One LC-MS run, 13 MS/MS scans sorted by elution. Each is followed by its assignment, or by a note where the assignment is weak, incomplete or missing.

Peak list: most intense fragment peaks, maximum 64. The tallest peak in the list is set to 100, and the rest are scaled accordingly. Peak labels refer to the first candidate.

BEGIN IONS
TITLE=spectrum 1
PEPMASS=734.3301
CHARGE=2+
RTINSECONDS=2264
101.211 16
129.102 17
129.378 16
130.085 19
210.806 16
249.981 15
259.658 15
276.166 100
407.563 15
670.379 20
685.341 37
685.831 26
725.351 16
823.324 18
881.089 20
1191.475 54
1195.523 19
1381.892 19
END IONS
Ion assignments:
276.166: y2
1191.475: b10
Putative peptide: ELNMGQRC[Carbamidomethyl]SDTR via the M+1 peak
Confidence: about even
Not ruled out: none
Neutral mass: 1466.646 Da (M+1 peak)

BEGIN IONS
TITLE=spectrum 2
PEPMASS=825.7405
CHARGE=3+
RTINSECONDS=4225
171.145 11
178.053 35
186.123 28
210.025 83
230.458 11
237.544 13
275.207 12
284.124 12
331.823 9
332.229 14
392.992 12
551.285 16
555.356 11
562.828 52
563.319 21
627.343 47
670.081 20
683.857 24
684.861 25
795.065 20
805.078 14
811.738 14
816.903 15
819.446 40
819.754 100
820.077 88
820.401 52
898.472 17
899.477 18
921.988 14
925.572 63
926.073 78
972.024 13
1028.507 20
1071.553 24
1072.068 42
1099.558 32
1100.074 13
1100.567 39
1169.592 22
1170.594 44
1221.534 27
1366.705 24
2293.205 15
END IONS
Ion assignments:
555.356: y5
562.828: y10++
627.343: y11++
684.861: y12++
1221.534: b11
Putative peptide: FGSGPC[Carbamidomethyl]KTRDDEPVC[Carbamidomethyl]GRPLGIR via the M+1 peak
Confidence: about even
Not ruled out: none
Neutral mass: 2474.200 Da (M+1 peak)

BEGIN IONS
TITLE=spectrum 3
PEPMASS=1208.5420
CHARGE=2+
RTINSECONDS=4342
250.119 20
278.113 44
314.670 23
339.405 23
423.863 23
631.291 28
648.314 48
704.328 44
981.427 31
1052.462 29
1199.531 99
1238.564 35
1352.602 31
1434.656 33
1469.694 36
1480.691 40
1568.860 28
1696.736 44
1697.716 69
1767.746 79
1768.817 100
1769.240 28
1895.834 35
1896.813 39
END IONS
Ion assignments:
250.119: a2
278.113: b2
631.291: b5-NH3
648.314: b5
704.328: y6
981.427: y8
1052.462: y9
1199.531: parent-NH3++
1238.564: y10
1352.602: y11
1434.656: b12
1696.736: y14
1767.746: y15
1895.834: y16
Putative peptide: NYNKQASEQNWANYSAEQNR via the M+1 peak
Confidence: highly likely
Not ruled out: none
Intensity explained: 59% | Backbone bonds with an ion: 9 of 19 | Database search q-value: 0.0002 | Neutral mass: 2415.069 Da (M+1 peak)

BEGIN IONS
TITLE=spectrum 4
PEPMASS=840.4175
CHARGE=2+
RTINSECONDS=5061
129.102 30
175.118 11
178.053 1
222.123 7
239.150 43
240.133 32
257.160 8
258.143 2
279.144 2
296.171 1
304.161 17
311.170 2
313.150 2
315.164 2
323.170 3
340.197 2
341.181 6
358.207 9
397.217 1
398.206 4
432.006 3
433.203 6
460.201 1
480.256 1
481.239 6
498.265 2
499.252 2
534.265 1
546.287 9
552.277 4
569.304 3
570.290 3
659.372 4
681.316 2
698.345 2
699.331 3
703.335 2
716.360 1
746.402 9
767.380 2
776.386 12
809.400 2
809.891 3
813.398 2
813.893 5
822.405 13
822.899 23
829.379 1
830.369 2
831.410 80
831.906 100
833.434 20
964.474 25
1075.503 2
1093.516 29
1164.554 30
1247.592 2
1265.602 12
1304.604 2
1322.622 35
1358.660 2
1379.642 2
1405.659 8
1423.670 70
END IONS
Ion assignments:
175.118: y1
239.150: b2-H2O
240.133: b2-NH3
257.160: b2
304.161: y2
340.197: b3-H2O
341.181: b3-NH3
358.207: b3
397.217: b4-H2O
398.206: b4-NH3
433.203: y3
498.265: b5-H2O
499.252: b5-NH3
546.287: y4
569.304: b6-H2O
570.290: b6-NH3
659.372: y5
698.345: b7-H2O
699.331: b7-NH3
703.335: y13-H2O++
716.360: b7
746.402: y6
767.380: y14-H2O++
776.386: y14++
829.379: b8-H2O
830.369: b8-NH3
831.410: parent-H2O++
831.906: parent-NH3++
833.434: y7
964.474: y8
1075.503: y9-H2O
1093.516: y9
1164.554: y10
1247.592: y11-H2O
1265.602: y11
1304.604: y12-H2O
1322.622: y12
1358.660: b13-H2O
1405.659: y13-H2O
1423.670: y13
Putative peptide: QKTGTAEMSSILEER
Confidence: almost certain
Not ruled out: none
Precursor error: +0.5 ppm | Intensity explained: 84% | Backbone bonds with an ion: 14 of 14 | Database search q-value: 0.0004 | Neutral mass: 1678.820 Da | Cleavage: one end was not made by the enzyme

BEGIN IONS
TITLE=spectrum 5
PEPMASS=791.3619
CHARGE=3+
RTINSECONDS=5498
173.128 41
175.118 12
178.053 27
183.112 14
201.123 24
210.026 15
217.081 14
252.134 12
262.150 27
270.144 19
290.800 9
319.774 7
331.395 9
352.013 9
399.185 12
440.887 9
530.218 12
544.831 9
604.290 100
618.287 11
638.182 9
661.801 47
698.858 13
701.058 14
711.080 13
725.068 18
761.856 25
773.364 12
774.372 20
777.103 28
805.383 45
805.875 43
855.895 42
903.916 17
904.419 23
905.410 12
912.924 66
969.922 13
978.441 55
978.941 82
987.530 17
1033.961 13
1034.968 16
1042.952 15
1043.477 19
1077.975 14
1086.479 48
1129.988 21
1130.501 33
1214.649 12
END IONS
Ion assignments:
173.128: a2
175.118: y1
183.112: b2-H2O
201.123: b2
217.081: internal SE
262.150: y2
270.144: b3-H2O
399.185: b4-H2O
530.218: b5-H2O
604.290: y10++
618.287: y5-NH3
661.801: y11++
761.856: y13++
805.383: y14++
855.895: y15++
903.916: y16-H2O++
904.419: y16-NH3++
912.924: y16++
969.922: y17-NH3++
978.441: y17++
978.941: y17++ iso1
1033.961: y18-H2O++
1042.952: y18++
1077.975: y19-NH3++
1086.479: y19++
1129.988: y20++
Putative peptide: LSSEMNTSTVN[Deamidated]SAREELMESR
Confidence: almost certain
Not ruled out: none
Precursor error: +0.3 ppm | Intensity explained: 68% | Backbone bonds with an ion: 12 of 20 | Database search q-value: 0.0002 | Neutral mass: 2371.064 Da

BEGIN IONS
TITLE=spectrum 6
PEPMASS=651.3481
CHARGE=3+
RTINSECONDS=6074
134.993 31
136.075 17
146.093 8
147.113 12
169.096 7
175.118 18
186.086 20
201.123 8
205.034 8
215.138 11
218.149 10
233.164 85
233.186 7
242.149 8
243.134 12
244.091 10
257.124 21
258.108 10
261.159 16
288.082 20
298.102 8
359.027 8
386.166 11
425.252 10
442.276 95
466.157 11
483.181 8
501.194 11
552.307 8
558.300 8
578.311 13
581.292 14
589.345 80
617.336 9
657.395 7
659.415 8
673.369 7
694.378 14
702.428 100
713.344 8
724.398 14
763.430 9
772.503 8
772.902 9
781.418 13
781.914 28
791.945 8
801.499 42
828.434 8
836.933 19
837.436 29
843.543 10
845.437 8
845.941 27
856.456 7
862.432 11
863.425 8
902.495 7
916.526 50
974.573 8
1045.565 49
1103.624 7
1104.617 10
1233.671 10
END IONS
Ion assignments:
147.113: y1
201.123: y2-NH3
218.149: y2
233.164: a2
261.159: b2
442.276: internal KNKA
552.307: y10++
659.415: y6
673.369: y12++
772.503: y7
772.902: y14-NH3++
781.418: y14++
781.914: y14++ iso1
836.933: y15-H2O++
837.436: y15-NH3++
843.543: y8
845.941: y15++
902.495: y16++
974.573: y9
1103.624: y10
Putative peptide: FLQ[Deamidated]DTIEEMALKNKAAK via the M+1 peak
Confidence: more likely than not
Not ruled out: FLQDTIEEMALKNKAAK via the M+2 peak - less likely
The extra dalton could be deamidation or an isotope peak.
Neutral mass: 1951.022 Da (M+1 peak)

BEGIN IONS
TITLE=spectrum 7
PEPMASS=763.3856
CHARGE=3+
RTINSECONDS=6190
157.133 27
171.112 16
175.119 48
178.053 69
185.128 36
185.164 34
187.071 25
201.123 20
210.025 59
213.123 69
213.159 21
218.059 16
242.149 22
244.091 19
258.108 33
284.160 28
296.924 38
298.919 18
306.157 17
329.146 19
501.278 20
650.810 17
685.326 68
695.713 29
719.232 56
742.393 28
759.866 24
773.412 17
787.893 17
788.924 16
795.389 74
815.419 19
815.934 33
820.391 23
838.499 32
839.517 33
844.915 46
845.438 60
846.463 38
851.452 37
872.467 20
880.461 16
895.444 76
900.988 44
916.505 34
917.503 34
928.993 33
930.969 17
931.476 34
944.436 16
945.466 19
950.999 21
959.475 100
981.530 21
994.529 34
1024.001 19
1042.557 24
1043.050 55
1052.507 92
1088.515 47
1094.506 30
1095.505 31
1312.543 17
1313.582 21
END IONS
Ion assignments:
157.133: a2
175.119: y1
185.128: b2
242.149: b3
244.091: internal GEG
258.108: internal AGE
329.146: internal AQE
501.278: y9++
759.866: y14++
795.389: y15++
820.391: b18-NH3++
844.915: y16++
845.438: y8
895.444: y17++
930.969: y18++
931.476: y18++ iso1
944.436: b11
959.475: y19++
1024.001: y20++
1052.507: y21++
Putative peptide: LAGEGATVAACDLDRAAAQETVR
Confidence: highly likely
Not ruled out: none
Precursor error: +5.4 ppm | Intensity explained: 37% | Backbone bonds with an ion: 12 of 22 | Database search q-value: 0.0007 | Neutral mass: 2287.135 Da

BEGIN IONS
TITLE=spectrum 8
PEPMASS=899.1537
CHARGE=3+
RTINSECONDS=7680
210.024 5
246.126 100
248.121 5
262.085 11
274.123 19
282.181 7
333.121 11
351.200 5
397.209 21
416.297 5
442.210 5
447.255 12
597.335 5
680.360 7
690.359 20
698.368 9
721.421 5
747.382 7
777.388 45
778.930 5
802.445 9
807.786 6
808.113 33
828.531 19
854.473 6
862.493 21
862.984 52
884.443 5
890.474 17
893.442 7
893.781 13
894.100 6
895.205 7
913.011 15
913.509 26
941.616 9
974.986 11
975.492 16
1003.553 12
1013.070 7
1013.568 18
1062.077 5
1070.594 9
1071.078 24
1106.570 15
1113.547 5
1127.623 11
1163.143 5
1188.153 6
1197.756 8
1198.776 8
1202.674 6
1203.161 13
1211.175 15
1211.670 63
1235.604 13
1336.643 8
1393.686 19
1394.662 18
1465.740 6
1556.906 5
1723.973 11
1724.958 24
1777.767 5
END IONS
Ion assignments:
246.126: a2
274.123: b2
282.181: internal IPA
397.209: internal PALD
416.297: y3
442.210: b4
721.421: y12++
778.930: y13++
808.113: y22+++
828.531: y7
854.473: y15-NH3++
862.984: y15++
913.509: y16++
941.616: y8
1013.568: y18++
1062.077: y19-H2O++
1071.078: y19++
1127.623: y20++
1163.143: y21++
1197.756: y10
1202.674: y22-H2O++
1203.161: y22-NH3++
1211.670: y22++
1724.958: y15
Putative peptide: C[Carbamidomethyl]IPALDSLTPAN[Deamidated]EDQKIGIEIIKR
Confidence: highly likely
Not ruled out: none
Precursor error: +4.8 ppm | Intensity explained: 53% | Backbone bonds with an ion: 13 of 23 | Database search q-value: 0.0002 | Neutral mass: 2694.439 Da

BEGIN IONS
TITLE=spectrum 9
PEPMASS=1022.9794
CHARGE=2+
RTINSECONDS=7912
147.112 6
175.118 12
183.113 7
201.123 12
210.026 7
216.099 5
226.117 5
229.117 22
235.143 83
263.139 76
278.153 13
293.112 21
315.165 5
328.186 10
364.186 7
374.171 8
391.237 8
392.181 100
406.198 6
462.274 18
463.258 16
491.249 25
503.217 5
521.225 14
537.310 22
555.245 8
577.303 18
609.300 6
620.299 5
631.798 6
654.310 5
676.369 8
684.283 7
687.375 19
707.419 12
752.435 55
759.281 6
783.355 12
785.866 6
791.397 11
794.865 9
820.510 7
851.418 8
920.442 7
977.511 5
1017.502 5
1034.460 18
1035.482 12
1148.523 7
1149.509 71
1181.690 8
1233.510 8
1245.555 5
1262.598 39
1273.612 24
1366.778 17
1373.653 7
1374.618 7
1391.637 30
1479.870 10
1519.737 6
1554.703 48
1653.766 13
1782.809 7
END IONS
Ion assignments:
147.112: y1
201.123: internal VE-CO
229.117: internal VE
235.143: a2
263.139: b2
278.153: y2
293.112: internal YE
328.186: internal VEV
364.186: a3
374.171: b3-H2O
391.237: y3
392.181: b3
406.198: internal YEI
462.274: y4
463.258: a4
491.249: b4
521.225: internal EVYE
577.303: y5
631.798: y11++
654.310: b5
676.369: y6
783.355: b6
791.397: y7
920.442: y8
1149.509: y10
1245.555: y11-NH3
1262.598: y11
1374.618: y12-NH3
1391.637: y12
1554.703: y13
1653.766: y14
1782.809: y15
Putative peptide: YVEVYEINN[Deamidated]EDVDALMK
Confidence: highly likely
Not ruled out: none
Precursor error: +4.7 ppm | Intensity explained: 68% | Backbone bonds with an ion: 14 of 16 | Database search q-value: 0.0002 | Neutral mass: 2043.944 Da

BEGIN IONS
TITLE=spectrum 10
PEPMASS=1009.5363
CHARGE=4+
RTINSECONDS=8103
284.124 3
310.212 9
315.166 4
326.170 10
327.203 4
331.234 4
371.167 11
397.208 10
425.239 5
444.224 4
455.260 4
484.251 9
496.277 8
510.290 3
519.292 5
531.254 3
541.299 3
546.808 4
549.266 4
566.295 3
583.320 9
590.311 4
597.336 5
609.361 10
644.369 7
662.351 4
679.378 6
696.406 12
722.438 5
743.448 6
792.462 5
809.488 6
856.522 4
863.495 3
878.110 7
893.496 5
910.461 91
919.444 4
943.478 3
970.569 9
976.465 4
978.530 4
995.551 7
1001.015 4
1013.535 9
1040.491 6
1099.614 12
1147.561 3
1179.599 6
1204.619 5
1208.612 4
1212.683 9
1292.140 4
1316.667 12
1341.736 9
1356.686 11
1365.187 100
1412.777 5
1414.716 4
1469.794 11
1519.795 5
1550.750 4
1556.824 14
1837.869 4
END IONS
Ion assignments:
284.124: internal ADP
310.212: internal PLV
326.170: internal DPL
327.203: b3
371.167: internal NQQ
397.208: internal LADP
425.239: internal DPLV
455.260: b4
484.251: internal NQQL
566.295: b5-NH3
583.320: b5
590.311: y11++
679.378: b6-NH3
696.406: b6
792.462: b7-NH3
809.488: b7
863.495: b8-NH3
878.110: y23+++
910.461: y24+++
943.478: y25+++
978.530: b9-NH3
995.551: b9
1013.535: y27+++
1040.491: y18++
1147.561: y20++
1316.667: y23++
1356.686: y24-NH3++
1365.187: y24++
1414.716: y25++
1519.795: y27++
Putative peptide: LVNQQLLADPLVPPQLTIKDFYMTDSISRASQTMAK via the M+2 peak
Confidence: highly likely
Not ruled out: none
Intensity explained: 66% | Backbone bonds with an ion: 12 of 35 | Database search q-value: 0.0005 | Neutral mass: 4034.116 Da (M+2 peak)

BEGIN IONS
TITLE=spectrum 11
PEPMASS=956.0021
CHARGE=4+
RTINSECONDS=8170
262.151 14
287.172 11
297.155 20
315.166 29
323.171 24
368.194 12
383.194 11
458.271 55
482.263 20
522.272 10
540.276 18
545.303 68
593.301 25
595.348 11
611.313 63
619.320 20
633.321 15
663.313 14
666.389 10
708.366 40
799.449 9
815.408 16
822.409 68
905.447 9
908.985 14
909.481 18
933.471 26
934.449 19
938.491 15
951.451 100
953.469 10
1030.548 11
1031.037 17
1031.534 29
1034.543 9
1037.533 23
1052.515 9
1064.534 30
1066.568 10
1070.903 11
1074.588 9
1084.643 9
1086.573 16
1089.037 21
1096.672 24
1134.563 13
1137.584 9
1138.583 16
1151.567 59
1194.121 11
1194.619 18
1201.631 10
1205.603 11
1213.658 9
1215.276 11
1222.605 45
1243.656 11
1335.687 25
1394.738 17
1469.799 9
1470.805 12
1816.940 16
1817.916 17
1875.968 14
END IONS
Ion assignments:
262.151: y2
287.172: a4
297.155: b4-H2O
315.166: b4
323.171: internal PPQ
383.194: internal LPN[Deamidated]G
458.271: y4
482.263: internal PN[Deamidated]GLV
540.276: b7
545.303: y5
593.301: b8-H2O
595.348: internal PN[Deamidated]GLVI
611.313: b8
663.313: internal PPQPQD
708.366: b9
822.409: y7
933.471: b11
951.451: y8
1064.534: y9
1151.567: y10
1194.121: b24++
1194.619: b24++ iso1
1222.605: y11
1243.656: b25++
1335.687: y12
1816.940: y17
Putative peptide: ATAAPAGAPPQPQDLEFTKLPN[Deamidated]GLVIASLENYSPVSR
Confidence: highly likely
Not ruled out: none
Precursor error: +2.9 ppm | Intensity explained: 61% | Backbone bonds with an ion: 16 of 36 | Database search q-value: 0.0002 | Neutral mass: 3819.979 Da

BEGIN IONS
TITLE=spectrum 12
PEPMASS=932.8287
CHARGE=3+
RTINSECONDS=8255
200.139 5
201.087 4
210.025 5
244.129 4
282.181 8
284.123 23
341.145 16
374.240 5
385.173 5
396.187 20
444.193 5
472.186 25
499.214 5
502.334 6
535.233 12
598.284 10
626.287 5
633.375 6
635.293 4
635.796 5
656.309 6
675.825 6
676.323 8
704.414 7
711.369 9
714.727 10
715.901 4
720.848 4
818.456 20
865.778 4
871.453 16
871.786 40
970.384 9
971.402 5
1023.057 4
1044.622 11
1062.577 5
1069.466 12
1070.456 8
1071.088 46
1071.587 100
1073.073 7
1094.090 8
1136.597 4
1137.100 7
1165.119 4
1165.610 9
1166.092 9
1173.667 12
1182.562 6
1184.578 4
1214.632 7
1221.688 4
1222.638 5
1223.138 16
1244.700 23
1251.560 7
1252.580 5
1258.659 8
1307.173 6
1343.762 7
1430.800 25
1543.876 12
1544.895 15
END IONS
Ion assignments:
282.181: b3
284.123: internal PAN[Deamidated]
341.145: internal PAN[Deamidated]G
374.240: y3
385.173: internal PTGE
472.186: internal PAN[Deamidated]GM
499.214: internal PTGEN
502.334: y4
598.284: internal PTGENV
633.375: y5
656.309: b7
704.414: y6
715.901: y13++
818.456: y7
871.453: y25+++
871.786: y25+++ iso1
1044.622: y9
1062.577: y20-NH3++
1071.088: y20++
1071.587: y20++ iso1
1136.597: y21++
1137.100: y21++ iso1
1165.119: y22++
1173.667: y10
1222.638: y23++
1244.700: y11
1343.762: y12
1430.800: y13
1543.876: y14
Putative peptide: LAPAN[Deamidated]GMPTGENVISVAELINAMKQVK
Confidence: highly likely
Not ruled out: LAPANGMPTGEN[Deamidated]VISVAELINAMKQVK - less likely
Same sequence; the site is what is uncertain.
Precursor error: +2.9 ppm | Intensity explained: 64% | Backbone bonds with an ion: 17 of 26 | Neutral mass: 2795.464 Da

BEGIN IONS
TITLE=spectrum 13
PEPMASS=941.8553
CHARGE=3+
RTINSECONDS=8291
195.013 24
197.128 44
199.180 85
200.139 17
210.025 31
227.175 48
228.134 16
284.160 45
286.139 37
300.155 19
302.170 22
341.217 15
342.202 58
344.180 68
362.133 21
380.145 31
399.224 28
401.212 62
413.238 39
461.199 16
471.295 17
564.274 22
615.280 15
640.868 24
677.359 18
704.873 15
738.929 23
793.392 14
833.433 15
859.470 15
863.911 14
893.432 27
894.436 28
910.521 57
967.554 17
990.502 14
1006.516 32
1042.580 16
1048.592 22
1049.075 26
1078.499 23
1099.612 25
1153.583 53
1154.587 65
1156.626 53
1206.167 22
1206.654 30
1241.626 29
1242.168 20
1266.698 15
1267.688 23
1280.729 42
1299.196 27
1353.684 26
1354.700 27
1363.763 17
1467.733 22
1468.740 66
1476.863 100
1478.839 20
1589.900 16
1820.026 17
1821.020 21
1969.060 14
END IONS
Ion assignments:
199.180: a2
227.175: b2
286.139: internal DAV
300.155: internal LDA
342.202: b3
344.180: y3
362.133: internal DTY-H2O
380.145: internal DTY
399.224: internal LDAV
413.238: b4
471.295: internal PFLL
910.521: y16++
1048.592: y18++
1156.626: y20++
1206.167: y21++
1299.196: y23++
1820.026: y16
1821.020: y16 iso1
Putative peptide: LLDAVDTYIPVPARDLEKPFLLPVE
Confidence: highly likely
Not ruled out: none
Precursor error: -1.0 ppm | Intensity explained: 35% | Backbone bonds with an ion: 7 of 24 | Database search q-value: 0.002 | Neutral mass: 2822.544 Da | Cleavage: one end was not made by the enzyme

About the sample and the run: Species listed for the study: Homo sapiens and Mus musculus. Proteolysis: trypsin. Run on Q Exactive.